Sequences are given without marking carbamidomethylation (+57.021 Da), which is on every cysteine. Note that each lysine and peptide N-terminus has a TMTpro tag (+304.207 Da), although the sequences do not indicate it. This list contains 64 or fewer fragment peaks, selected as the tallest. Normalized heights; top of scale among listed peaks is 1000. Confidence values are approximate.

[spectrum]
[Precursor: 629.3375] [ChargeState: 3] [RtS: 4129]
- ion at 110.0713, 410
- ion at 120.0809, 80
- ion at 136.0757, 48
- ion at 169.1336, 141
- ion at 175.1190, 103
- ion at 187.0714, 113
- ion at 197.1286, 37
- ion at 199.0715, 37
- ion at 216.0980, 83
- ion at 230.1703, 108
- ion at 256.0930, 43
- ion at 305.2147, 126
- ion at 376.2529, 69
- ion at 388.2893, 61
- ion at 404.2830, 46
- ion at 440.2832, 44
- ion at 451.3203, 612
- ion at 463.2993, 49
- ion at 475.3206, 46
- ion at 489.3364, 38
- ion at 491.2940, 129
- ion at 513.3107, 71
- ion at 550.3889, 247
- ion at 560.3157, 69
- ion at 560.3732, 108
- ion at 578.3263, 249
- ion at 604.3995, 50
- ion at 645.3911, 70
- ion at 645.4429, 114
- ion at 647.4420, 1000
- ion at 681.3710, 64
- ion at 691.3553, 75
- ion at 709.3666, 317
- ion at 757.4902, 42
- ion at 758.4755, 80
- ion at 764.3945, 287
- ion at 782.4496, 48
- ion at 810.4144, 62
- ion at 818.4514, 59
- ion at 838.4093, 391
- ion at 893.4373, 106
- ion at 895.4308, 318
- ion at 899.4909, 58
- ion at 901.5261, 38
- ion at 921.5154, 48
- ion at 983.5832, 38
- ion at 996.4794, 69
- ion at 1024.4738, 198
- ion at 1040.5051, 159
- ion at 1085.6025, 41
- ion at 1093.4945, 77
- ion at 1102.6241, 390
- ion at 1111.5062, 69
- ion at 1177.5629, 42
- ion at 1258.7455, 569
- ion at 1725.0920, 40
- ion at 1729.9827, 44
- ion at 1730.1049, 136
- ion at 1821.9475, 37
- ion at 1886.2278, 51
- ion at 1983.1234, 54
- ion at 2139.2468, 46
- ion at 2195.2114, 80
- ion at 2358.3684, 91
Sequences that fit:
1. WSMEGESQPVK - 99%
Modified residues: only the fixed ones
Error: +0.3 ppm
Intensity explained: 54%
Bonds covered: 10 of 10
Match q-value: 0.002
Source protein: Clathrin heavy chain 1 (Cltc, P11442)
Location: 130-140
Species: Rattus norvegicus
Specificity: one end was not made by the enzyme
Order not shown by the fragments: none
Peak assignments: 647.44 y3, 451.32 y1, 838.41 b4, 895.43 b5, 709.37 b3, 578.33 b2, 550.39 y2, 1024.47 b6, 169.13 int. PV-CO, 491.29 b1, 305.21 tag ion, 187.07 int. EG, 216.10 int. SQ, 758.48 y4-NH3, 1093.49 b7-H2O, 691.36 b3-H2O, 560.32 b2-H2O, 996.48 a6, 1111.51 b7, 681.37 a3, 810.41 a4, 463.30 a1, 757.49 y4-H2O, 197.13 int. PV

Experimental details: This one is from Rattus norvegicus. Protease for the digest: trypsin. The mass spectrometer was Q Exactive HF.